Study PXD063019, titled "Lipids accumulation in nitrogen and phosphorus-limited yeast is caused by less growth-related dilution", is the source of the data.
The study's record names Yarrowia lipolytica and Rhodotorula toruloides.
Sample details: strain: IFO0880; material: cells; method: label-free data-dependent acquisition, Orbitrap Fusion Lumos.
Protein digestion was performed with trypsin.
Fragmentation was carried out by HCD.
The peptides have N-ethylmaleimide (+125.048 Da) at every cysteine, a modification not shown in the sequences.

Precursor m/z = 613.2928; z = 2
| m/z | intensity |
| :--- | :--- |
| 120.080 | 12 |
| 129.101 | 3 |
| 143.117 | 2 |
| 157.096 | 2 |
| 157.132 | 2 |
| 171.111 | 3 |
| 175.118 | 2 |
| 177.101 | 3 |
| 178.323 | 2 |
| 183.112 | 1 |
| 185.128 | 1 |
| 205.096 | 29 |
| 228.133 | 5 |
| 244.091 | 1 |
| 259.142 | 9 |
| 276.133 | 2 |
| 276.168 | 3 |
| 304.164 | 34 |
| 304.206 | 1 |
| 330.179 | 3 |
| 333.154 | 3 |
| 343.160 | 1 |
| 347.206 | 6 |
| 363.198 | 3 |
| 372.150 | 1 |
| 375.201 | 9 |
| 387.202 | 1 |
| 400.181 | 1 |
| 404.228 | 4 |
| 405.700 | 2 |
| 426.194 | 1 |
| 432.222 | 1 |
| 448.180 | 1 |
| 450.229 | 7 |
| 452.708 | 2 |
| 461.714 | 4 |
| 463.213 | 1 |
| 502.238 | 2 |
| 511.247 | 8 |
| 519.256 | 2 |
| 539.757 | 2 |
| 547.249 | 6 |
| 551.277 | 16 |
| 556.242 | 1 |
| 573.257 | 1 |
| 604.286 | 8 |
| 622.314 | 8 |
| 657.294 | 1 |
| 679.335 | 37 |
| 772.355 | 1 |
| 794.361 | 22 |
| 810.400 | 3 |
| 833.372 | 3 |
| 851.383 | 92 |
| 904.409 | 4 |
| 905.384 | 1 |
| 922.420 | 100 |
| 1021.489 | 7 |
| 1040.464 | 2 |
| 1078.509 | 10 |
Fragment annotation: 175.12: y1 +R, 276.17: y2 +T, 363.20: y3 +S, 450.23: y4 +S, 551.28: y5 +T, 622.31: y6 +A, 679.34: y7 +G, 794.36: y8 +D, 851.38: y9 +G, 426.19: y9 2+, 922.42: y10 +A, 461.71: y10 2+, 1021.49: y11 +V, 511.25: y11 2+, 1078.51: y12 +G, 539.76: y12 2+, 205.10: b2 +FG, 304.16: b3 +V, 375.20: b4 +A, 432.22: b5 +G, 547.25: b6 +D, 259.14: y2-NH3, 833.37: y9-H2O, 904.41: y10-H2O, 452.71: y10-H2O 2+, 502.24: y11-H2O 2+, 657.29: b8-H2O, 177.10: a2, 347.21: a4, 404.23: a5, 519.26: a6, 604.29: p-H2O 2+, 129.10: int(GV-CO), 143.12: int(VA-CO), 157.10: int(GV), 171.11: int(VA), 228.13: int(GVA), 244.09: int(AGD), 343.16: int(VAGD), 120.08: immonium F
Assignment: FGVAGDGATSSTR
Confidence: firm, 99%
Other contenders: -
Mods: none
Chemical formula: C50H80N16O20
Precursor mass error: -2.0 ppm
Bond coverage: 12 of 12
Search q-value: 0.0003